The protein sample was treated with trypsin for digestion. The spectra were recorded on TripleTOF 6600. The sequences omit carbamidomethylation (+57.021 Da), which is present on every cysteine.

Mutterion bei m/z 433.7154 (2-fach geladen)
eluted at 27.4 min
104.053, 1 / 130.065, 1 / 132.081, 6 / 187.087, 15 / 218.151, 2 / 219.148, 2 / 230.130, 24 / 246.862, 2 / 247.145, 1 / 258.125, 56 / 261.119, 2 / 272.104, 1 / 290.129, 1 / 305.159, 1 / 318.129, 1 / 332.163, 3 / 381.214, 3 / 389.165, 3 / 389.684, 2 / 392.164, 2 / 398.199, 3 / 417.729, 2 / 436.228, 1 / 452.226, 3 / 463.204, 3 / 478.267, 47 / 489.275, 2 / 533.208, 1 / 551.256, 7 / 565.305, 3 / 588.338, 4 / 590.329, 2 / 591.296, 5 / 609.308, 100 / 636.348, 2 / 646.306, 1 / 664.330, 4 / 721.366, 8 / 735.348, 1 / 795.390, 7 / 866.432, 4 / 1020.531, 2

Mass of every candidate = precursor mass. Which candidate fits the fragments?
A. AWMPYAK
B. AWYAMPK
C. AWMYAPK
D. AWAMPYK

(A)
b and y ions matched to peaks: 9 for A, 5 for B, 7 for C and 5 for D.

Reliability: 99%
Marked peaks: imm. M at 104.053, y2 at 218.151, a2 at 230.130, b2 at 258.125, y5²⁺ at 305.159, int. WM at 318.129, int. PYA at 332.163, y3 at 381.214, b3 at 389.165, y6-NH3²⁺ at 389.684, int. MPY at 392.164, y6²⁺ at 398.199, int. MPYA at 463.204, y4 at 478.267, y5 at 609.308, y6 at 795.390, precursor at 866.432